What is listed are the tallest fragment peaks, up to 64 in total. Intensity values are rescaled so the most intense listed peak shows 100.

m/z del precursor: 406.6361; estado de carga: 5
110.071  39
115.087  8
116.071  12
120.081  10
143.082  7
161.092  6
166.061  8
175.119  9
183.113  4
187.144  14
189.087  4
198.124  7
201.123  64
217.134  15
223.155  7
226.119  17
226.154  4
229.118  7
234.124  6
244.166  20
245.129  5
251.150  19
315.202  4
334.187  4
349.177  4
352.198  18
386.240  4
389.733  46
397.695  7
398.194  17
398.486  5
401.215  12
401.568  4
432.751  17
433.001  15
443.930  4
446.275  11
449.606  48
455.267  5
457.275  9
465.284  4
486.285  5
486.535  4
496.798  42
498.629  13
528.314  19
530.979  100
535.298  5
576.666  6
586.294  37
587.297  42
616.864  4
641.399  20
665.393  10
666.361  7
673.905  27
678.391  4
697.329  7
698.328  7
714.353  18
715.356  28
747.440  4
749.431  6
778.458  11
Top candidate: STLHPFPALRPPRELAAR 0.90
Molecular formula: C92H149N29O23
Calculated monoisotopic mass: 2028.1381 Da
Precursor error: +3.0 ppm
Intensity explained: 32%
Bond coverage: 7 of 17
Source protein: DUF1015 domain-containing protein (Amuc_0704, B2UQ06)
Residues: 2-19
Measured neutral mass: 2028.144 Da
Residues whose order the peaks leave open: S1-T2, P7-R10, P11-A17
Annotation:
m/z 110.071: immonium H
m/z 120.081: immonium F
m/z 161.092: a(2)+
m/z 175.119: y(1)+
m/z 189.087: b(2)+
m/z 334.187: internal TLH-H2O
m/z 352.198: internal TLH
m/z 449.606: y(12)+++
m/z 455.267: y(8)++
m/z 498.629: y(13)+++
m/z 530.979: y(14)+++
m/z 576.666: y(15)+++
m/z 616.864: y(11)-NH3++
m/z 665.393: y(12)-NH3++
m/z 673.905: y(12)++
m/z 747.440: y(13)++
Looks chimeric with: DLTLHIAAAAPK, charge 3, m/z 407.57; its peaks: b(2)+ 229.118, y(2)+ 244.166, y(3)+ 315.202, y(4)+ 386.240, y(5)+ 457.275, y(6)+ 528.314, y(7)+ 641.399, y(8)+ 778.458

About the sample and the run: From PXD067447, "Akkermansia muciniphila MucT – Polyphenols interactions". The sample was sourced from Akkermansia muciniphila ATCC BAA-835. Sample details: strain: MucT (ATCC BAA-835); material: cells; medium: basal medium; treatment: vehicle control; time: 12 h. The enzyme used for digestion was trypsin. MS/MS on Orbitrap Exploris 480, fragmentation by HCD.